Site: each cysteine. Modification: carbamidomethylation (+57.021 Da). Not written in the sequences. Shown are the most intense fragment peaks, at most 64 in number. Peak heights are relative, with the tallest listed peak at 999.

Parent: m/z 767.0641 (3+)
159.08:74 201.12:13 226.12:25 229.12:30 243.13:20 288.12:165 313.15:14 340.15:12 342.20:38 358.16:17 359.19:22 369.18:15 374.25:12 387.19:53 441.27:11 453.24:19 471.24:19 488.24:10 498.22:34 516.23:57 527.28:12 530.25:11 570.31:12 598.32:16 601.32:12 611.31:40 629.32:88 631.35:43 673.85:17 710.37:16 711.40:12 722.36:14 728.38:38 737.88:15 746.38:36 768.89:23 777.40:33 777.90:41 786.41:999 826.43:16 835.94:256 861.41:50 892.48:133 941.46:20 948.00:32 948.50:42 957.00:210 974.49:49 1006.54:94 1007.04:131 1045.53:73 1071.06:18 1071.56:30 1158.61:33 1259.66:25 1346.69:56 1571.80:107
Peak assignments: 374.25 (y3 +ARK) | 631.35 (y6 +AGE) | 746.38 (y7 +D) | 861.41 (y8 +D) | 974.49 (y9 +I) | 1045.53 (y10 +A) | 1158.61 (y11 +L) | 1259.66 (y12 +T) | 1346.69 (y13 +S) | 673.85 (y13++) | 737.88 (y14++ +Q) | 1571.80 (y15 +P) | 786.41 (y15++) | 835.94 (y16++ +V) | 892.48 (y17++ +L) | 957.00 (y18++ +E) | 1006.54 (y19++ +V) | 1071.06 (y20++ +E) | 159.08 (b2 +SA) | 288.12 (b3 +E) | 387.19 (b4 +V) | 516.23 (b5 +E) | 629.32 (b6 +L) | 728.38 (b7 +V) | 777.40 (y15-H2O++) | 948.00 (y18-H2O++) | 948.50 (y18-NH3++) | 369.18 (b4-H2O) | 498.22 (b5-H2O) | 611.31 (b6-H2O) | 710.37 (b7-H2O) | 359.19 (a4) | 488.24 (a5) | 601.32 (a6) | 201.12 (int(EV-CO)) | 226.12 (int(PQ)) | 229.12 (int(EV)) | 243.13 (int(EL)) | 313.15 (int(PQS)) | 340.15 (int(EVE-H2O)) | 342.20 (int(VEL)) | 358.16 (int(EVE)) | 441.27 (int(VELV)) | 471.24 (int(EVEL)) | 527.28 (int(PQSTL)) | 598.32 (int(PQSTLA)) | 777.90 (y15-H2O++ isotope) | 1007.04 (y19++ isotope) | 1071.56 (y20++ isotope)
Interpretation: SAEVELVPQSTLAIDDAGEARK - 99%
PTMs: none | Formula: C97H163N27O37 | Monoisotopic mass: 2298.1703 Da | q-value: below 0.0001 | Organism: Ferrimicrobium acidiphilum | Observed mass: 2298.170 Da

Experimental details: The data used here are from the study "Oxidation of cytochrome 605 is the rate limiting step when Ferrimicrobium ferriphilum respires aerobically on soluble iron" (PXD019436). Organism(s): Ferrimicrobium acidiphilum DSM 19497. The sample: strain: DSM 19497; material: cells. The digestion used trypsin. Acquired on Orbitrap Fusion with HCD.